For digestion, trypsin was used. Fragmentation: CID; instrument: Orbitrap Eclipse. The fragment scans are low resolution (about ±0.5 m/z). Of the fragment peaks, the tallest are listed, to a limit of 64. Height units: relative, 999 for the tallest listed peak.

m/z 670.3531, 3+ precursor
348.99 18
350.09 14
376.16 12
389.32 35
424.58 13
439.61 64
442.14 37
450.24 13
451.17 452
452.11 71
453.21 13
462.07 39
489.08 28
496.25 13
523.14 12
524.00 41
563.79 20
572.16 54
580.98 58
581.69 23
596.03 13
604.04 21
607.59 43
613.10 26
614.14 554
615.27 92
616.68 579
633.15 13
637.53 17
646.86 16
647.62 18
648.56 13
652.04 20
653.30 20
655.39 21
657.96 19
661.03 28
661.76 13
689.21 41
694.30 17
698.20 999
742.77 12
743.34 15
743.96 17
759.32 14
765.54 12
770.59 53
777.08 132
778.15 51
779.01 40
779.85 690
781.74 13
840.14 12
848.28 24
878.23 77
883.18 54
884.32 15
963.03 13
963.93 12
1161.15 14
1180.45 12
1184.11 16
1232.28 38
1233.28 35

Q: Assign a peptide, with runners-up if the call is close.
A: (+304.21)-ALSSGYYDAYYK(+304.21), high

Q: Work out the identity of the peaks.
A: 442.14 b6²⁺ | 451.17 y1 | 452.11 y1 M+1 | 489.08 b2 | 572.16 b8-H2O²⁺ | 580.98 b8²⁺ | 607.59 b9-H2O²⁺ | 614.14 y2 | 615.27 y2 M+1 | 616.68 b9²⁺ | 689.21 b10-H2O²⁺ | 698.20 b10²⁺ | 770.59 b11-H2O²⁺ | 777.08 y3 | 778.15 y3 M+1 | 779.85 b11²⁺ | 848.28 y4 | 883.18 b6 | 884.32 b6 M+1 | 1232.28 b9 | 1233.28 b9 M+1

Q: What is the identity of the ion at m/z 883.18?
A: m/z 883.18, ion b6, the first 6 residues (ALSSGY), charge 1+.

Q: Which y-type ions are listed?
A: y1, y2, y3 and y4.

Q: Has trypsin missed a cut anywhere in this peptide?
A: None were missed.

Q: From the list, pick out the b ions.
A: b2, b6, b8, b9, b10 and b11.